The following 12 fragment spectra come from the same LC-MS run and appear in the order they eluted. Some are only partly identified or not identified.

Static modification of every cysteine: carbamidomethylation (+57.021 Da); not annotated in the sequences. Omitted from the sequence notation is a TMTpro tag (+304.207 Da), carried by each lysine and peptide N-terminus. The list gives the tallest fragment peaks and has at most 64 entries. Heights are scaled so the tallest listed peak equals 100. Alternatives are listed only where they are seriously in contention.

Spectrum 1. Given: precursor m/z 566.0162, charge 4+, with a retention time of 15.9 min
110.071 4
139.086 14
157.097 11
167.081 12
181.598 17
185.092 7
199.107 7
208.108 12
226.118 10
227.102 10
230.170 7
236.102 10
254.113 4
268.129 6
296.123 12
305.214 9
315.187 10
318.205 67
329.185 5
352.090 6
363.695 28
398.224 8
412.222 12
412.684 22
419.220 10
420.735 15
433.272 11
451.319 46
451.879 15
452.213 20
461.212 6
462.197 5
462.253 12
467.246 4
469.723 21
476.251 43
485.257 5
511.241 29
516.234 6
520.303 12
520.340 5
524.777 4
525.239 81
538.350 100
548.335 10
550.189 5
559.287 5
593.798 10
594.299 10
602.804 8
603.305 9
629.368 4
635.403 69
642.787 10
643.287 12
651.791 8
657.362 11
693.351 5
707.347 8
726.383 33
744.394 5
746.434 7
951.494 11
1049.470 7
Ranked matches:
#1 QSHS(ph)PQPSS(ph)PEPSK (0.75)
#2 QSHS(ph)PQPS(ph)SPEPSK (0.25)
Matched peaks (top candidate): H immonium 110.07; int PS-CO 157.10; int PS-H2O 167.08; int PS 185.09; int PE-CO 199.11; int PQ 226.12; int PE 227.10; tag ion 305.21; y3 2+ 318.21; b3 2+ 329.19; int PSS(ph) 352.09; b4-H3PO4 2+ 363.70; b5-H3PO4 2+ 412.22; b4 2+ 412.68; b1 433.27; y1 451.32; b5 2+ 461.21; b6-H3PO4 2+ 476.25; b6-H2O 2+ 516.23; b2 520.30; y2-H2O 520.34; b7-H3PO4 2+ 524.78; b6 2+ 525.24; y2 538.35; a3 629.37; y3 635.40; b9-H3PO4 2+ 651.79; b3 657.36; b4-H3PO4 726.38; y4-H2O 746.43; b6-H3PO4 951.49; b6 1049.47

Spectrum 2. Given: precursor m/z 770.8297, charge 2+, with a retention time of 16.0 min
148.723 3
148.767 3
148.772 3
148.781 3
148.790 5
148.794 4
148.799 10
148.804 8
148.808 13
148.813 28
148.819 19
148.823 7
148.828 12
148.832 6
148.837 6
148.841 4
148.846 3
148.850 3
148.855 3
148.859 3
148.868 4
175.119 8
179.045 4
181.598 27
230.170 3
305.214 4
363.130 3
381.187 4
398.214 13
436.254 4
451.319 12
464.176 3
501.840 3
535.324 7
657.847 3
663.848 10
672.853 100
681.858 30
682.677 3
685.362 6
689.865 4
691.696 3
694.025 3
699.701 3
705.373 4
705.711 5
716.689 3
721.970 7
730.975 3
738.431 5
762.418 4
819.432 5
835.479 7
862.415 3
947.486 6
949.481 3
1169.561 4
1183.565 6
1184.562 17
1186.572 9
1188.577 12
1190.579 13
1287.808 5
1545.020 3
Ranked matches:
#1 MVSQS(ph)QPGS(ph)R (0.45)
#2 MVS(ph)QSQPGS(ph)R (0.40)
Matched peaks (top candidate): y1 175.12; tag ion 305.21; y4-H3PO4 398.21; b1 436.25; b2 535.32; b5-H3PO4 819.43; b6-H3PO4 947.49

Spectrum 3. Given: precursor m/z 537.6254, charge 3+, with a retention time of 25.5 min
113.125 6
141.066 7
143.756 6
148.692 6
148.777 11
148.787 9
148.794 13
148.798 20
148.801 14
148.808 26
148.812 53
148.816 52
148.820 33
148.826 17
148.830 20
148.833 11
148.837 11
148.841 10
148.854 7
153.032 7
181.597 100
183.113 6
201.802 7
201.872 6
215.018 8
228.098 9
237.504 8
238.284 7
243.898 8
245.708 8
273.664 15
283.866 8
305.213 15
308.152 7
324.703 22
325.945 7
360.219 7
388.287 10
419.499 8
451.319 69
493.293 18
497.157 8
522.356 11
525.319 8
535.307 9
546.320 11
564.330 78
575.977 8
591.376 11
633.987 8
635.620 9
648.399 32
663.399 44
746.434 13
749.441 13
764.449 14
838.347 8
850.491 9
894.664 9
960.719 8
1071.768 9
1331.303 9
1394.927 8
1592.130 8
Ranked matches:
#1 STAVTTGS(ph)AK (0.99)
Chemical formula: C53[13C]14H118N13[15N]4O25P
Calculated mass: 1609.8573 Da
Matched peaks: tag ion 305.21; y4-H3PO4 2+ 324.70; y1 451.32; b2 493.29; y2 522.36; b3-H2O 546.32; b3 564.33; y3-H3PO4 591.38; y4-H3PO4 648.40; b4 663.40; b5-H2O 746.43; y5-H3PO4 749.44; b5 764.45; y6-H3PO4 850.49

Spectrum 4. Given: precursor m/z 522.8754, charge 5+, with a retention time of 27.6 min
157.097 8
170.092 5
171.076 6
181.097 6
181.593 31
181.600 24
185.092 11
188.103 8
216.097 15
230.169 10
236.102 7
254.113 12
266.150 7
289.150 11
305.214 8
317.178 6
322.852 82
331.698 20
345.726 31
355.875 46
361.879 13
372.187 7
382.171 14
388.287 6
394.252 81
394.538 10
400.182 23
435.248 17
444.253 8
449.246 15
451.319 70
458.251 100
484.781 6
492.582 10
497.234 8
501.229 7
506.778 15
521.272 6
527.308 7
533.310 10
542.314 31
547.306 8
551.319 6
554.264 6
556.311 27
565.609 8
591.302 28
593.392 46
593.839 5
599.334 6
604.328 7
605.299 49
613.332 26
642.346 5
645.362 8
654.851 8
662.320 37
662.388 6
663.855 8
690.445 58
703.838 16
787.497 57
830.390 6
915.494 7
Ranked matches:
#1 NSRPSS(ph)PVNTPSSQPPAAK (0.80)
#2 NSRPS(ph)SPVNTPSSQPPAAK (0.15)
Matched peaks (top candidate): int PS-CO 157.10; int PS 185.09; int NT-CO 188.10; int NT 216.10; int PPA 266.15; tag ion 305.21; b3 2+ 331.70; y4 2+ 345.73; y5 2+ 394.25; int NTPS 400.18; y1 451.32; b6-H3PO4 2+ 458.25; int PSSQP 497.23; b7-H3PO4 2+ 506.78; b8-H3PO4 2+ 556.31; y3 593.39; y9 2+ 593.84; b8 2+ 605.30; b9-H3PO4 2+ 613.33; b3-NH3 645.36; b9 2+ 662.32; b3 662.39; b10-H3PO4 2+ 663.86; y4 690.45; b10-H2O 2+ 703.84; y5 787.50; b6-H3PO4 915.49

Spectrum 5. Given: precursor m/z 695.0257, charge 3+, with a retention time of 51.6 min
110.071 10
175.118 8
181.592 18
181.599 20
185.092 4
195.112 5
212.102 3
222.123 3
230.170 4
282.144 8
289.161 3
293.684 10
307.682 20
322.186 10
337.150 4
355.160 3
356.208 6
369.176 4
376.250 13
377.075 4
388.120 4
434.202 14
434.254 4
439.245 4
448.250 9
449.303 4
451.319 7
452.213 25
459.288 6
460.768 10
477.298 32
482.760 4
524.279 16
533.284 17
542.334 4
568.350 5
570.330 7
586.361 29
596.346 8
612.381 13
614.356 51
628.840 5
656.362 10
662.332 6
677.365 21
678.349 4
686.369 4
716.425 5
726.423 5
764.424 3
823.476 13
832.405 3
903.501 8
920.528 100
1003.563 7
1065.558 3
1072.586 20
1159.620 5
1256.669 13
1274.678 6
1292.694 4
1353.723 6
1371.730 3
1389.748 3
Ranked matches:
#1 ATHPPS(ph)STPPNPLLNR (0.40)
#2 ATHPPSST(ph)PPNPLLNR (0.30)
#3 ATHPPSS(ph)TPPNPLLNR (0.30)
Matched peaks (top candidate): H immonium 110.07; y1 175.12; int PP 195.11; int PN 212.10; y2 289.16; b3 2+ 307.68; b4 2+ 356.21; b1 376.25; b6-H3PO4 2+ 439.25; a2 449.30; b2-H2O 459.29; y8 2+ 460.77; b2 477.30; b7-H3PO4 2+ 482.76; b8-H3PO4 2+ 533.28; a3 586.36; b3-H2O 596.35; y5 612.38; b3 614.36; y13-H3PO4 2+ 686.37; y6 726.42; y7 823.48; b13-H2O 2+ 832.41; y8-NH3 903.50; y8 920.53; y9-H2O 1003.56; b8-H3PO4 1065.56; y12-H3PO4 1274.68; y13-H3PO4 1371.73

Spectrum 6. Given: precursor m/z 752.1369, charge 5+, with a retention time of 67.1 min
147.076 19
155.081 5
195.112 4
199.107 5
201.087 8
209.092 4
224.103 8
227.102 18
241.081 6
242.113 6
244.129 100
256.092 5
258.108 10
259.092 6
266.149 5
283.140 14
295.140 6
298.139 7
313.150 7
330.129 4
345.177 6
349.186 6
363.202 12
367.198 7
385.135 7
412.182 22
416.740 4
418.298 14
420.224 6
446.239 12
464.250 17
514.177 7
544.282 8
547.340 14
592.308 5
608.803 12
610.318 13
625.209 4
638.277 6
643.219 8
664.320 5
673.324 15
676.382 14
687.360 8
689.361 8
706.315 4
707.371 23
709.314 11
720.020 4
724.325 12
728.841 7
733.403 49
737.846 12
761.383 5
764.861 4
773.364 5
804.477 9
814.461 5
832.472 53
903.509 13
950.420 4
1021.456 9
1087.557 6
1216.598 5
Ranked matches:
#1 LEEGVAS(ph)DEEEAEGAEPGSAPGQEPEAPPPATPQ (0.90)
Chemical formula: C149[13C]7H240N37[15N]2O66P
Calculated mass: 3755.6536 Da
Matched peaks: y1 147.08; int PG 155.08; int PP 195.11; int TP 199.11; int EA 201.09; int PGS-H2O 224.10; y2-NH3 227.10; int EE-H2O 241.08; int PGS 242.11; y2 244.13; int QE 258.11; int EE 259.09; int APP 266.15; int PGQ 283.14; int AEP 298.14; int PGSA 313.15; int EEA 330.13; y3 345.18; int APPP 363.20; int PPAT 367.20; int PGQE 412.18; b1 418.30; int PPPAT 464.25; b2 547.34; y6-H2O 592.31; y6 610.32; int PGQEPE 638.28; b3 676.38; y7-H2O 689.36; y7 707.37; b4 733.40; y8-NH3 761.38; a5 804.48; b5-H2O 814.46; b5 832.47; b6 903.51; b8-H3PO4 1087.56; b9-H3PO4 1216.60

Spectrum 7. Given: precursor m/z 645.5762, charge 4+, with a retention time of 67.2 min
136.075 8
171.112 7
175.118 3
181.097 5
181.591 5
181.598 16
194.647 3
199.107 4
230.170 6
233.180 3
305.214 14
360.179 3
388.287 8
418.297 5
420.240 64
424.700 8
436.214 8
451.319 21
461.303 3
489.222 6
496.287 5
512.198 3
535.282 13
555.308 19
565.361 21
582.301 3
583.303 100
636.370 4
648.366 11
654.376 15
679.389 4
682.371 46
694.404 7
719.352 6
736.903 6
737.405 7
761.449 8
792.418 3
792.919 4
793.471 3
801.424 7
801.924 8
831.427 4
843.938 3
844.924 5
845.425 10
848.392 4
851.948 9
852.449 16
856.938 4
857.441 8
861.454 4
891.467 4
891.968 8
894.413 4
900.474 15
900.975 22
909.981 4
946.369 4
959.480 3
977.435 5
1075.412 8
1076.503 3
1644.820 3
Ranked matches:
#1 DYVPTEDS(ph)PRLEVENK (0.99)
Chemical formula: C97[13C]14H178N23[15N]4O40P
Calculated mass: 2578.2813 Da
Matched peaks: Y immonium 136.08; int PT-CO 171.11; int PT-H2O 181.10; int PT 199.11; tag ion 305.21; b1 420.24; y1 451.32; int PRLE 496.29; a2 555.31; y2 565.36; b2 583.30; y8-NH3 2+ 636.37; a3 654.38; y9-H3PO4 2+ 679.39; b3 682.37; y3 694.40; y10-H3PO4 2+ 736.90; y10-H3PO4 2+ M+1 737.41; y4 793.47; y11-H3PO4 2+ 801.42; y11-H3PO4 2+ M+1 801.92; b12-H3PO4 2+ 844.92; b12-H3PO4 2+ M+1 845.43; y12-H3PO4 2+ 851.95; y12-H3PO4 2+ M+1 852.45; y13-H3PO4 2+ 900.47; y13-H3PO4 2+ M+1 900.98

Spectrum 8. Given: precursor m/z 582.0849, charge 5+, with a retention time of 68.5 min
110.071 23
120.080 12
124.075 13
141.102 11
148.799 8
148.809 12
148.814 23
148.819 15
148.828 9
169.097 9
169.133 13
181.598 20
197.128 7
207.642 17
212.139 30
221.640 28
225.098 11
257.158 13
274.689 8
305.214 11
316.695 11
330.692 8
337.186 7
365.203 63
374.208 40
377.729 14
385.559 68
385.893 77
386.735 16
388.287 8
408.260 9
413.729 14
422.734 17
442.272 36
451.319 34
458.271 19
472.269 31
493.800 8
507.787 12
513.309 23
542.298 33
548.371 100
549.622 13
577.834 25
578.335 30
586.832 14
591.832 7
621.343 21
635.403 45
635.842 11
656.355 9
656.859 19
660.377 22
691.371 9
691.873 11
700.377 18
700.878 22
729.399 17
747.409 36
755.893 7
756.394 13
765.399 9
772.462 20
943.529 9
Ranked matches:
#1 HAFSPVAS(ph)VESAS(ph)GETLHSPK (0.95)
Chemical formula: C109[13C]14H196N28[15N]4O44P2
Calculated mass: 2905.3910 Da
Matched peaks: H immonium 110.07; F immonium 120.08; int PV-CO 169.13; int PV 197.13; b1 2+ 221.64; int HS 225.10; b2 2+ 257.16; y2 2+ 274.69; tag ion 305.21; b3 2+ 330.69; b4-H2O 2+ 365.20; b4 2+ 374.21; y4-H2O 2+ 377.73; y4 2+ 386.74; b5-H2O 2+ 413.73; b5 2+ 422.73; b1 442.27; y1 451.32; b6 2+ 472.27; y6 2+ 493.80; b7 2+ 507.79; b2 513.31; b8-H3PO4 2+ 542.30; y2 548.37; y8 2+ 586.83; b9-H3PO4 2+ 591.83; y9-H3PO4 2+ 621.34; y3 635.40; b10-H3PO4 2+ 656.36; y10-H3PO4 2+ 656.86; b3 660.38; y11-H3PO4 2+ 700.38; y11-H3PO4 2+ M+1 700.88; b4-H2O 729.40; b4 747.41; y4 772.46; b6 943.53

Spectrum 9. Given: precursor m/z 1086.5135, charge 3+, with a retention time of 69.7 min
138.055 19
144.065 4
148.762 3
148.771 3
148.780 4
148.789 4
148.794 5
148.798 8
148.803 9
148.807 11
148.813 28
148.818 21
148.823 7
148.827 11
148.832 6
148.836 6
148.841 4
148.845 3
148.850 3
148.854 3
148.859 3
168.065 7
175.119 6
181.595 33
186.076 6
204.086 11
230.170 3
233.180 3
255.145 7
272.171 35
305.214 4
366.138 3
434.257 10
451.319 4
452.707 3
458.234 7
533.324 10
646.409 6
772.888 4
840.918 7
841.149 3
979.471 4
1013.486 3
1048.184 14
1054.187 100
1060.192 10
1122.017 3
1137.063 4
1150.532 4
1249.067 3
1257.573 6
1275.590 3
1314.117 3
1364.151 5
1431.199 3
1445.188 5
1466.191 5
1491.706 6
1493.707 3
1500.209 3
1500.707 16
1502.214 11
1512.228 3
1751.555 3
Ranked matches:
#1 EVLSQGSES(ph)FEHIREQELTSEGEPR (0.45)
#2 EVLS(ph)QGSESFEHIREQELTSEGEPR (0.30)
#3 EVLSQGS(ph)ESFEHIREQELTSEGEPR (0.10)
#4 another sequence or form (0.15)
Matched peaks (top candidate): y1 175.12; y2-NH3 255.15; y2 272.17; tag ion 305.21; b1 434.26; y4 458.23; b2 533.32; b3 646.41; y14 2+ 840.92; y17-H3PO4 2+ 1013.49; y23-H3PO4 2+ 1314.12

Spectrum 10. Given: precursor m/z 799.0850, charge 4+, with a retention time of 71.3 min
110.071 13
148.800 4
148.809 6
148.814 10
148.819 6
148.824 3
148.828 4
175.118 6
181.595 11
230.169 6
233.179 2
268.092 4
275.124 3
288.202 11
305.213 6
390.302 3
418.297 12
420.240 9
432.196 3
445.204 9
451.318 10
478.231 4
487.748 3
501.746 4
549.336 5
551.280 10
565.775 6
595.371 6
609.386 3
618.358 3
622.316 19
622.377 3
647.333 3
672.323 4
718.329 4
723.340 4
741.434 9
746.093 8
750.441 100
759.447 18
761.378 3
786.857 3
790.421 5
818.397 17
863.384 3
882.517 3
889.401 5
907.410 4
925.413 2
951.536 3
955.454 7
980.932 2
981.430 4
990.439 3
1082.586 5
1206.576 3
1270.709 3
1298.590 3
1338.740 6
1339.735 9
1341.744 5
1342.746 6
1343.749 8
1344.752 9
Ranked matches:
#1 DMATS(ph)DIQMFHHCS(ph)IHGNTEELR (0.75)
#2 DMAT(ph)SDIQMFHHCS(ph)IHGNTEELR (0.25)
Matched peaks (top candidate): H immonium 110.07; y1 175.12; y2 288.20; tag ion 305.21; b1 420.24; y8 2+ 478.23; b2 551.28; b3 622.32; y5 647.33; y6 761.38; y7 818.40; b6-H3PO4 907.41; y15-H3PO4 2+ 925.41; y8 955.45

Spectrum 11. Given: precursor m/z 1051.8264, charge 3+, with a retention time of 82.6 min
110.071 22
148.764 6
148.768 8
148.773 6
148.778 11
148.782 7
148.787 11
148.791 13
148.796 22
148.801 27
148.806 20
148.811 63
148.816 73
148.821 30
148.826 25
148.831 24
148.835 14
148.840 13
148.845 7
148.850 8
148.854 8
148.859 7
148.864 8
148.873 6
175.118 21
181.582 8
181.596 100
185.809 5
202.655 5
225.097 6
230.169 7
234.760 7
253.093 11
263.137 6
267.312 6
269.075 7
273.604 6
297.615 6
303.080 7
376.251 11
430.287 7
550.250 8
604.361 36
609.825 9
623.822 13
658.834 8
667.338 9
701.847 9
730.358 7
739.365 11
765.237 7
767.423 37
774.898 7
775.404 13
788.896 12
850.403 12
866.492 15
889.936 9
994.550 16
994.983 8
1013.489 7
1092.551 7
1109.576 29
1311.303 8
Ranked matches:
#1 ALDYVQDHSSGVSNEVSIYQS(ph)SIDR (0.50)
#2 ALDYVQDHSSGVSNEVSIYQSS(ph)IDR (0.35)
#3 ALDYVQDHSSGVSNEVS(ph)IYQSSIDR (0.05)
Matched peaks (top candidate): H immonium 110.07; y1 175.12; b1 376.25; b3 604.36; b8 2+ 623.82; b9 2+ 667.34; b10-H2O 2+ 701.85; b11-H2O 2+ 730.36; b11 2+ 739.37; b4 767.42; b12 2+ 788.90; y7-H3PO4 850.40; b5 866.49; b6 994.55; b16-NH3 2+ 994.98; b7-NH3 1092.55; b7 1109.58

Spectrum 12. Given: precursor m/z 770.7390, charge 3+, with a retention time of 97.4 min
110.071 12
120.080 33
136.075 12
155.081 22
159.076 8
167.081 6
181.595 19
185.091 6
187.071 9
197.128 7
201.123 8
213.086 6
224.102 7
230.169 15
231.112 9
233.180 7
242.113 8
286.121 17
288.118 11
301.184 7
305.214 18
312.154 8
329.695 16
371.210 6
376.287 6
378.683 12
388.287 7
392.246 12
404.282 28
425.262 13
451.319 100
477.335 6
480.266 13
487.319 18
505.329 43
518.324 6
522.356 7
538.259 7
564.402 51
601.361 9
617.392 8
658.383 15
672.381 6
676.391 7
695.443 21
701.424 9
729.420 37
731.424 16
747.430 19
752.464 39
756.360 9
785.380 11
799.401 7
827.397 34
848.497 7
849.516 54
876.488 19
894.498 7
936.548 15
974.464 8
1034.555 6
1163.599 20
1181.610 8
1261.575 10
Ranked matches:
#1 VT(ph)NGAFTGEISPGMIK (0.99)
Chemical formula: C87[13C]14H167N20[15N]4O32PS
Calculated mass: 2309.1988 Da
Matched peaks: F immonium 120.08; int PG 155.08; int TG 159.08; int SP-H2O 167.08; int SP 185.09; int GE 187.07; int IS 201.12; int SPG-H2O 224.10; int SPG 242.11; int PGM 286.12; int TGE 288.12; tag ion 305.21; a1 376.29; b1 404.28; y5 2+ 425.26; y1 451.32; b2-H3PO4 487.32; y2 564.40; b3-H3PO4 601.36; b4-H3PO4 658.38; y3 695.44; b5-H3PO4 729.42; y4 752.46; b4 756.36; a5 799.40; b5 827.40; y5 849.52; b6-H3PO4 876.49; y6 936.55; b6 974.46; b8-H3PO4 1034.56; b9-H3PO4 1163.60; b9 1261.58

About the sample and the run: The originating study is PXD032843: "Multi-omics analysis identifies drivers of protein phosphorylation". The specimen is from Mus musculus. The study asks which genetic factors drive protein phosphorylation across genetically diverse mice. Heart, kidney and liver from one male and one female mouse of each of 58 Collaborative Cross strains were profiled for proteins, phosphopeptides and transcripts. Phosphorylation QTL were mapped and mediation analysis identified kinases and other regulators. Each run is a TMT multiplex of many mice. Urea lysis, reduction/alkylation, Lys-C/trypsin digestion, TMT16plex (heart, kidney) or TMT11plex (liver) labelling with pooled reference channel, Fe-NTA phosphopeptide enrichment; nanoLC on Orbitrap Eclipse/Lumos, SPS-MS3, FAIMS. Conditions of this sample: strain: Collaborative Cross strains (mixed in multiplex); material: heart; treatment: fasted 6 hours; extract: Fe-NTA phosphopeptide enrichment; multiplexed samples: male and female mice of 58 Collaborative Cross strains plus pooled reference. Protease for the digest: trypsin. The experiment used HCD for fragmentation.